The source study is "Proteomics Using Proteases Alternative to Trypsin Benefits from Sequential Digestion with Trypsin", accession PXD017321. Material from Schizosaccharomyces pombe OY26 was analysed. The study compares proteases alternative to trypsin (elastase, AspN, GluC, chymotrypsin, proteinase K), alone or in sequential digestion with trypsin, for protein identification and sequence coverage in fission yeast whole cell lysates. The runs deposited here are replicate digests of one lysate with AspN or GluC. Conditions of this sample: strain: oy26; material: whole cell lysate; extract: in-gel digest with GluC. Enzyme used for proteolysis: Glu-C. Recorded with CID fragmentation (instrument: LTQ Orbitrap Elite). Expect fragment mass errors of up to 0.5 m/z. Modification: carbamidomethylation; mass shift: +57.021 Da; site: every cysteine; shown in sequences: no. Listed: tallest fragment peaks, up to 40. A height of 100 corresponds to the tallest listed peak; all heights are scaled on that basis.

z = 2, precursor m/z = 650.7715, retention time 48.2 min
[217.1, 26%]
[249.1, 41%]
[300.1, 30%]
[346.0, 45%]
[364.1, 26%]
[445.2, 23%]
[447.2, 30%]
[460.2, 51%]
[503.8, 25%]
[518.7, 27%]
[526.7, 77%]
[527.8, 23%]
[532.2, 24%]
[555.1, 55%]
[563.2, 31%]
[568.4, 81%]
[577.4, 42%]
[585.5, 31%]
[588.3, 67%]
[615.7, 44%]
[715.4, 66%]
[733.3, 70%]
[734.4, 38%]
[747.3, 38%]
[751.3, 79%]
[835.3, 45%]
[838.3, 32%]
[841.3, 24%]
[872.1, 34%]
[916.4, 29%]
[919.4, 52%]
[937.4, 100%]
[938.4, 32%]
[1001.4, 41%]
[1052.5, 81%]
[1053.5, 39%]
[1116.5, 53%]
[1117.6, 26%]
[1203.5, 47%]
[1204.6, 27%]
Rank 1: PSDCKYSVDTE
Confidence in the match: high
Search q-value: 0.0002 | Organism: Schizosaccharomyces pombe
Marked peaks: y2 (249.1); b3 (300.1); y3 (364.1); y4-H2O (445.2); b4 (460.2); b9^2+ (526.7); y5-H2O (532.2); b10^2+ (577.4); b5 (588.3); b6-H2O (733.3); b6-H2O iso1 (734.4); b6 (751.3); b7 (838.3); y7 (841.3); b8-H2O (919.4); b8 (937.4); b8 iso1 (938.4); y8 (1001.4); b9 (1052.5); b9 iso1 (1053.5); y9 (1116.5); y9 iso1 (1117.6); y10 (1203.5); y10 iso1 (1204.6)